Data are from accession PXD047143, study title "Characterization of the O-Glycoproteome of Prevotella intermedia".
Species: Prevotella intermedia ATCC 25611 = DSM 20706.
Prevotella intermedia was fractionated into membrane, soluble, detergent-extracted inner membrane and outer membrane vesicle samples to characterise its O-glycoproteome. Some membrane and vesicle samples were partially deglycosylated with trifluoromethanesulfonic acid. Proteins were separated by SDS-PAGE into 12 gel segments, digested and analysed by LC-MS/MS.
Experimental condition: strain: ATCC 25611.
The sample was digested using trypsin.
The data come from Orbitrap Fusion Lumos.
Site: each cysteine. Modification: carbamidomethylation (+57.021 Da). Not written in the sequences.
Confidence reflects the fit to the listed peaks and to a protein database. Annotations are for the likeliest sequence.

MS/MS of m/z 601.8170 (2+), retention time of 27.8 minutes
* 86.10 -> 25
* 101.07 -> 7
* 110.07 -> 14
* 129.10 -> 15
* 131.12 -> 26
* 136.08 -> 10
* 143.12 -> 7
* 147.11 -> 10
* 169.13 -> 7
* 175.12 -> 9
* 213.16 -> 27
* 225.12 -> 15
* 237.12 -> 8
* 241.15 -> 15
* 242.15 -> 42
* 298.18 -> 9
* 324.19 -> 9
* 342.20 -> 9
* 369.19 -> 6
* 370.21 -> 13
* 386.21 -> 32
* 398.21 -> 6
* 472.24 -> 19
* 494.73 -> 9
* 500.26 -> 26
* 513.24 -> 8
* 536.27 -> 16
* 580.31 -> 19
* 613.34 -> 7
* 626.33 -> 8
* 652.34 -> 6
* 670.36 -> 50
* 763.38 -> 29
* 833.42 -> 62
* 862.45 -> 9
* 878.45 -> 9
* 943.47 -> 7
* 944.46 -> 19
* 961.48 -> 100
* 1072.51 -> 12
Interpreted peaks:
961.48 y8
833.42 y7
670.36 y6
242.15 b2
386.21 y3
500.26 y4
86.10 imm. L/I
944.46 y8-NH3
225.12 b2-NH3
370.21 b3
1072.51 y9-NH3
136.08 imm. Y
175.12 y1
613.34 y5
101.07 imm. Q
369.19 y3-NH3
ID: LQQYGLNPNR
ID confidence: 0.99
Close rivals: none found
Mods: none
Molecular formula: C52H83N17O16
Precursor mass error: -0.8 ppm
Backbone bonds with an ion: 7 of 9
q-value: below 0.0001
Protein: Phosphoribosylformylglycinamidine synthase (purL, A0A2G8IAN7)
Taxon: Prevotella intermedia
Order taken from the database: L1-Q2, P8-N9